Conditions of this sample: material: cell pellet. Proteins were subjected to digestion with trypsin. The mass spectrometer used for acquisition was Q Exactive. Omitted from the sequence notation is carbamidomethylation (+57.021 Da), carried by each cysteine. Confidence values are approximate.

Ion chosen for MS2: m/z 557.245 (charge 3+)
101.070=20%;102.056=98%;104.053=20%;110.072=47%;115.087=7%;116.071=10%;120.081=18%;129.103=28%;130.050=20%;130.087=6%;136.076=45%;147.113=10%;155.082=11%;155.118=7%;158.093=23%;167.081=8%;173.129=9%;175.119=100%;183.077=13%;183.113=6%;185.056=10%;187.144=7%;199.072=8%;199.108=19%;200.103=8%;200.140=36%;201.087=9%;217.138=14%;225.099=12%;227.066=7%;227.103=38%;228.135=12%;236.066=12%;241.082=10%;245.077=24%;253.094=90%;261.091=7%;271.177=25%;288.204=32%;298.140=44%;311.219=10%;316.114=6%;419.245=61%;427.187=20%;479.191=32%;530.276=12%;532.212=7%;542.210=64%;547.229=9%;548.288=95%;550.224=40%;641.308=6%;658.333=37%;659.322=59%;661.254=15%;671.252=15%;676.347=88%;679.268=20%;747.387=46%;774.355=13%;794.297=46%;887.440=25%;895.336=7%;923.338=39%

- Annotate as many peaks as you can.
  [(175.119, "y(1) +R"), (288.204, "y(2) +L"), (419.245, "y(3) +M"), (548.288, "y(4) +E"), (676.347, "y(5) +Q"), (747.387, "y(6) +A"), (253.094, "b(2) +DH"), (479.191, "b(4) +PE"), (550.224, "b(5) +A"), (679.268, "b(6) +E"), (794.297, "b(7) +D"), (923.338, "b(8) +E"), (158.093, "y(1)-NH3"), (271.177, "y(2)-NH3"), (530.276, "y(4)-H2O"), (658.333, "y(5)-H2O"), (659.322, "y(5)-NH3"), (532.212, "b(5)-H2O"), (661.254, "b(6)-H2O"), (225.099, "a(2)"), (183.077, "internal EA-H2O"), (199.108, "internal PE-CO"), (200.103, "internal AQ"), (201.087, "internal EA"), (227.066, "internal ED-H2O"), (227.103, "internal PE"), (245.077, "internal ED"), (261.091, "internal EM"), (298.140, "internal PEA"), (316.114, "internal AED"), (427.187, "internal PEAE"), (542.210, "internal PEAED"), (671.252, "internal PEAEDE"), (101.070, "immonium Q"), (102.056, "immonium E"), (104.053, "immonium M"), (110.072, "immonium H")]

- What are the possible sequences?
  DHPEAEDEAQEMLR (confident, 99%)

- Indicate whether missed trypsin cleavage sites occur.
  No.

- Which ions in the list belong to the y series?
  y1, y2, y3, y4, y5 and y6.